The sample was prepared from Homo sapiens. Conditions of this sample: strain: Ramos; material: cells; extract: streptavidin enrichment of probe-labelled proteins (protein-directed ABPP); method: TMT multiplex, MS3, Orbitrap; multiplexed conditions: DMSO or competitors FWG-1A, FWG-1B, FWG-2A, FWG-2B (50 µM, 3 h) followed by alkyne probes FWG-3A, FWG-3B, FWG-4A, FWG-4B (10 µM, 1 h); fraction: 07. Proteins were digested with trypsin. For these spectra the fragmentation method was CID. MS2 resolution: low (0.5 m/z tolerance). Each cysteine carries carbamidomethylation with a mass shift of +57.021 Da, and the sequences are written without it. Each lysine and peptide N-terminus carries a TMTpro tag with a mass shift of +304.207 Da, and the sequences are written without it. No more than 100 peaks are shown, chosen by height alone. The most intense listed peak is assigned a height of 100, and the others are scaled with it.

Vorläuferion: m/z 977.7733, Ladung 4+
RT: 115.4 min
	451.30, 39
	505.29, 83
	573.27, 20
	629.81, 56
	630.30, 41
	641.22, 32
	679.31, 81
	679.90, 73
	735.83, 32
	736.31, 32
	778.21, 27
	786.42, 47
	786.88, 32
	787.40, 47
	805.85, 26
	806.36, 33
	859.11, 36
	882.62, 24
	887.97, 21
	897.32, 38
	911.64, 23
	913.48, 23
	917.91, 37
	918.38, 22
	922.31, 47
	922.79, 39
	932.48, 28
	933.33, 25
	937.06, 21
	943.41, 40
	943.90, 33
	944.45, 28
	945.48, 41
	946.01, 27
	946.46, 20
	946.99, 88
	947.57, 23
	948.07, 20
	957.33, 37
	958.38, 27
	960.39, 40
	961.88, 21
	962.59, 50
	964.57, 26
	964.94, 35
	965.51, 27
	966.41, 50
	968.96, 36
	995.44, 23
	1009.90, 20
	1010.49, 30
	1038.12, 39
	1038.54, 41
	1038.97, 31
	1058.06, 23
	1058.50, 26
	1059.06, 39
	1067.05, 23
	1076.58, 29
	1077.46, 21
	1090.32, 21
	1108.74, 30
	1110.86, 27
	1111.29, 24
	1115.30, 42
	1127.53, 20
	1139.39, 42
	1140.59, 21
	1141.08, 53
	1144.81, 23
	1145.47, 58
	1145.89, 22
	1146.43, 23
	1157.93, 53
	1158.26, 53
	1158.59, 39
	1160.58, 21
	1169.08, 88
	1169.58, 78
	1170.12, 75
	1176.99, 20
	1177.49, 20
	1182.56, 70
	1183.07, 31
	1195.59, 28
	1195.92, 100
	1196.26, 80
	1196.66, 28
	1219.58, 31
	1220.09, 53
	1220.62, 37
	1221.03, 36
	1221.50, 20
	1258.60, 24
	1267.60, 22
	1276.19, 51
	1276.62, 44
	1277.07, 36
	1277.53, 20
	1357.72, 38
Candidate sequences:
* SLPGQNEDLVLTGYQVDKNKDDELTGF, 0.99
Modifications: only the fixed ones
Monoisotopic mass: 3907.0673 Da
Precursor mass error: -0.8 ppm
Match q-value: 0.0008
Taxon: Homo sapiens
Observed mass: 3907.064 Da
Order not shown by the fragments: S1-L2, P3-D8, Q15-V16, D17-F27
Assignments:
- 1169.08: y15(2+)
- 505.29: b2
- 1145.47: b8
- 1220.09: y16(2+)
- 1141.08: y14(2+)
- 1276.19: y17(2+)
- 960.39: b15(2+) or y20(3+)
- 1059.06: y13(2+)
- 1357.72: b10
- 778.21: y7-H2O
- 1258.60: b9
- 1127.53: b8-H2O
- 1009.90: b16(2+)